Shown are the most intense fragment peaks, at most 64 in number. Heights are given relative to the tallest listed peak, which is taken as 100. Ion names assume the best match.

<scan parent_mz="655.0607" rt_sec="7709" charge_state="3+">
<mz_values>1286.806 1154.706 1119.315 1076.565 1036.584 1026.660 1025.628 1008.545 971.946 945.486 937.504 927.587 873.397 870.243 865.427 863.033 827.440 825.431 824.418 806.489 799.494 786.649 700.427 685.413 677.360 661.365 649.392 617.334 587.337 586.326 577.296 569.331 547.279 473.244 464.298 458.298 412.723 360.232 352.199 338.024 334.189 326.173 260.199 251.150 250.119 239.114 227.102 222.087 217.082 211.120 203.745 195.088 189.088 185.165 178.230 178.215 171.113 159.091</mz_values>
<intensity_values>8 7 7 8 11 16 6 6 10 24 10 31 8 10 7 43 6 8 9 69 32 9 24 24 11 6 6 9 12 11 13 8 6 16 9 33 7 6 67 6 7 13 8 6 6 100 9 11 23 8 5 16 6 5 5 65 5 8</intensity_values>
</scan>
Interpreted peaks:
260.199  y2
458.298  y4
587.337  y5
700.427  y6
799.494  y7
927.587  y8
464.298  y8 2+
1026.660  y9
1286.806  y11
806.489  y14 2+
863.033  y15 2+
239.114  b2
352.199  b3
677.360  b6
412.723  b7 2+
937.504  b8
1036.584  b9
569.331  y5-H2O
334.189  b3-H2O
211.120  a2
649.392  parent-NH3 3+
227.102  int PE
251.150  int HL
326.173  int PEV
360.232  int VFL
473.244  int PEVF
586.326  int PEVFL
ID: THLPEVFLVKVLEPTLK (confidence 99%)
PTMs: none
Calculated mass: 1962.1554 Da
Error: +2.5 ppm
Matched intensity: 63%
Cleavages seen: 11 of 16
Protein: Vitamin D-binding protein (GC, F6WR51)
Position in protein: 370-386

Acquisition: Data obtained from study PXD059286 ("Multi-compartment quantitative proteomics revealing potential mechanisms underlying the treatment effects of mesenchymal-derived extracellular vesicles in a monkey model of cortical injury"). This sample is of Macaca mulatta origin. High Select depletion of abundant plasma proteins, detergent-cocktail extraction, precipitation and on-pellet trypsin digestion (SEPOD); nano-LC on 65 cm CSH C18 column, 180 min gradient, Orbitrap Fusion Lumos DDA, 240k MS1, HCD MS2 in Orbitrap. Recorded for this sample: material: depleted plasma; health: cortical injury of primary motor cortex; time: 14 days after injury (before second infusion). The peptides result from digestion with trypsin. Instrument and fragmentation method: Orbitrap Fusion Lumos, HCD.